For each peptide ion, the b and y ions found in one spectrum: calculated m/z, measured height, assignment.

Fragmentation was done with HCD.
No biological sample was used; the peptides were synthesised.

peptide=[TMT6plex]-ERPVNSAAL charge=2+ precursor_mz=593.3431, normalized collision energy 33
```text
132.1019 0.120 (y1)
203.1390 0.220 (y2)
274.1761 0.020 (y3)
356.2212 0.030 (b4^2)
359.2128 0.060 (b1)
413.2426 0.090 (b5^2)
414.2403 0.010 (y8^2)
456.7587 0.230 (b6^2)
475.2511 0.060 (y5)
492.2772 0.730 (b7^2)
515.3139 0.080 (b2)
527.7958 1.000 (b8^2)
671.3723 0.030 (y7)
711.4351 0.010 (b4)
825.4780 0.020 (b5)
827.4734 0.030 (y8)
912.5101 0.030 (b6)
983.5472 0.080 (b7)
1054.5842 0.040 (b8)
```

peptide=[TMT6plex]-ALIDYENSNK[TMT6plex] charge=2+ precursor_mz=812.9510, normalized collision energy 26
```text
301.2073 0.420 (b1)
376.2757 0.200 (y1)
414.2914 0.560 (b2)
490.3187 0.120 (y2)
527.3754 0.420 (b3)
577.3507 0.150 (y3)
642.4024 1.000 (b4)
691.3936 0.260 (y4)
805.4657 0.240 (b5)
820.4362 0.160 (y5)
934.5083 0.180 (b6)
983.4995 0.700 (y6)
1048.5513 0.080 (b7)
1098.5265 0.400 (y7)
1135.5833 0.050 (b8)
1211.6106 0.230 (y8)
1249.6262 0.060 (b9)
1324.6946 0.190 (y9)
```

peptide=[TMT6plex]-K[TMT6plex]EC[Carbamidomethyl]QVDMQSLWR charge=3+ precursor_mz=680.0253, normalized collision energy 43
```text
175.1190 0.580 (y1)
294.2177 0.060 (b1^2)
358.7390 0.170 (b2^2)
361.1983 0.110 (y2)
438.7543 0.150 (b3^2)
474.2823 0.040 (y3)
502.7836 0.290 (b4^2)
552.3178 0.100 (b5^2)
561.3143 0.110 (y4)
587.4281 0.050 (b1)
609.8313 1.000 (b6^2)
675.3515 0.150 (b7^2)
689.3729 0.080 (y5)
716.4707 0.040 (b2)
739.3808 0.090 (b8^2)
820.4134 0.360 (y6)
932.4785 0.030 (b11^2)
935.4404 0.100 (y7)
1004.5599 0.030 (b4)
1034.5088 0.040 (y8)
1218.6553 0.040 (b6)
1322.5980 0.030 (y10)
```

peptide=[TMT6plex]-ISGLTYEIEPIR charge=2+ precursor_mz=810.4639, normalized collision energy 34
```text
175.1190 0.500 (y1)
343.2543 0.690 (b1)
385.2558 1.000 (y3)
430.2863 0.260 (b2)
487.3078 0.160 (b3)
514.2984 0.080 (y4)
600.3918 0.260 (b4)
627.3824 0.430 (y5)
701.4395 0.260 (b5)
756.4250 0.070 (y6)
864.5028 0.160 (b6)
919.4883 0.140 (y7)
993.5454 0.660 (b7)
1020.5360 0.180 (y8)
1106.6295 0.250 (b8)
1133.6201 0.050 (y9)
1190.6416 0.180 (y10)
1235.6721 0.550 (b9)
1277.6736 0.740 (y11)
1332.7249 0.030 (b10)
1445.8090 0.080 (b11)
```

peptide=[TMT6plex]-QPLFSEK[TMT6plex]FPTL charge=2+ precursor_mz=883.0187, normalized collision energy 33
```text
233.1496 0.010 (y2)
330.2024 0.060 (y3)
358.2288 1.000 (b1)
455.2816 0.030 (b2)
477.2708 0.030 (y4)
525.8053 0.010 (y7^2)
568.3656 0.070 (b3)
644.8869 0.170 (b7^2)
704.4079 0.190 (y10^2)
715.4340 0.060 (b4)
718.4211 0.420 (b8^2)
766.9475 0.030 (b9^2)
802.4661 0.020 (b5)
817.4713 0.120 (b10^2)
834.5287 0.060 (y5)
963.5712 0.030 (y6)
1050.6033 0.080 (y7)
1197.6716 0.040 (y8)
1288.7666 0.010 (b7)
1407.8085 0.230 (y10)
1435.8350 0.010 (b8)
```

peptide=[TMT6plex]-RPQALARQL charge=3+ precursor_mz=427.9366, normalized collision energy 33
```text
132.1019 0.273 (y1)
193.6393 0.273 (b1^2)
341.7135 0.182 (b4^2)
386.2713 0.091 (b1)
398.2556 0.455 (b5^2)
416.2616 0.182 (y3)
433.7741 0.727 (b6^2)
448.7693 0.182 (y8^2)
483.3241 0.455 (b2)
487.2987 1.000 (y4)
511.8247 0.545 (b7^2)
600.3828 0.636 (y5)
671.4199 0.455 (y6)
896.5312 0.182 (y8)
```

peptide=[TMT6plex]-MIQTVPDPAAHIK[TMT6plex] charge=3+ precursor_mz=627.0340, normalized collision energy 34
```text
313.7130 0.270 (y3^2)
349.2315 0.140 (y4^2)
361.2107 0.060 (b1)
376.2757 0.320 (y1)
384.7501 0.060 (y5^2)
433.2765 1.000 (y6^2)
474.2948 0.080 (b2)
489.3598 0.320 (y2)
539.3163 0.170 (y8^2)
588.8505 0.010 (y9^2)
602.3533 0.110 (b3)
626.4187 0.210 (y3)
695.8712 0.040 (b11^2)
697.4558 0.090 (y4)
703.4010 0.230 (b4)
768.4929 0.030 (y5)
802.4694 0.320 (b5)
865.5457 0.100 (y6)
980.5726 0.020 (y7)
1014.5491 0.330 (b7)
1077.6254 0.080 (y8)
1182.6390 0.020 (b9)
1253.6761 0.040 (b10)
```

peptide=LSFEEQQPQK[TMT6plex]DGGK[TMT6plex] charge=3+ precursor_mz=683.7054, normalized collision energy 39
```text
201.1234 0.060 (b2)
348.1918 0.020 (b3)
376.2757 0.120 (y1)
433.2972 0.030 (y2)
477.2344 0.010 (b4)
481.8054 0.100 (y5^2)
490.3187 0.280 (y3)
545.8347 0.050 (y6^2)
594.3611 1.000 (y7^2)
605.3456 0.140 (y4)
658.3903 0.060 (y8^2)
722.4196 0.040 (y9^2)
786.9409 0.060 (y10^2)
851.4622 0.040 (y11^2)
924.9965 0.010 (y12^2)
1187.7148 0.020 (y7)
```

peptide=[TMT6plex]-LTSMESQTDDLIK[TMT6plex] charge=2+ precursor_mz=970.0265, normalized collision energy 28
```text
343.2543 0.490 (b1)
376.2757 1.000 (y1)
444.3019 0.250 (b2)
489.3598 0.230 (y2)
531.3340 0.160 (b3)
602.4438 0.780 (y3)
662.3745 0.200 (b4)
717.4708 0.500 (y4)
791.4171 0.390 (b5)
798.9031 0.020 (y12^2)
832.4977 0.090 (y5)
878.4491 0.090 (b6)
933.5454 0.170 (y6)
1006.5077 0.120 (b7)
1061.6040 0.050 (y7)
1148.6360 0.190 (y8)
1222.5823 0.220 (b9)
1277.6786 0.070 (y9)
1337.6093 0.270 (b10)
1408.7191 0.040 (y10)
1495.7511 0.050 (y11)
1563.7773 0.090 (b12)
1596.7988 0.060 (y12)
```

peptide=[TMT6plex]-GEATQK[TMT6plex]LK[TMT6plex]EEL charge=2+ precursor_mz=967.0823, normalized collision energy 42
```text
287.1917 0.350 (b1)
416.2343 1.000 (b2)
487.2714 0.540 (b3)
537.3214 0.220 (b6^2)
588.3190 0.420 (b4)
593.8635 0.100 (b7^2)
716.3776 0.520 (b5)
723.9503 0.070 (y8^2)
747.4450 0.610 (y4)
759.4688 0.160 (y9^2)
772.4924 0.330 (b8^2)
837.0137 0.340 (b9^2)
860.5291 0.400 (y5)
901.5350 0.250 (b10^2)
1073.6355 0.660 (b6)
1186.7196 0.370 (b7)
1217.7870 0.180 (y6)
1345.8456 0.090 (y7)
1446.8932 0.090 (y8)
1517.9303 0.110 (y9)
```

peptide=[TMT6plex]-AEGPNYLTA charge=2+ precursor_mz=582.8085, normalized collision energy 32
```text
191.1026 0.370 (y2)
301.2073 0.050 (b1)
304.1867 0.010 (y3)
430.2499 0.100 (b2)
487.2714 0.160 (b3)
584.3242 0.010 (b4)
698.3671 1.000 (b5)
861.4304 0.820 (b6)
974.5145 0.210 (b7)
```

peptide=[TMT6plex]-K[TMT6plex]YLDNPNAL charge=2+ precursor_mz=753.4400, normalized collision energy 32
```text
203.1390 0.010 (y2)
317.1819 0.020 (y3)
414.2347 0.180 (y4)
489.8049 0.850 (b4^2)
528.2776 0.040 (y5)
546.8263 0.590 (b5^2)
587.4281 0.070 (b1)
595.3527 0.220 (b6^2)
652.3741 1.000 (b7^2)
687.8927 0.690 (b8^2)
750.4915 0.040 (b2)
863.5755 0.030 (b3)
978.6024 0.150 (b4)
1092.6454 0.240 (b5)
```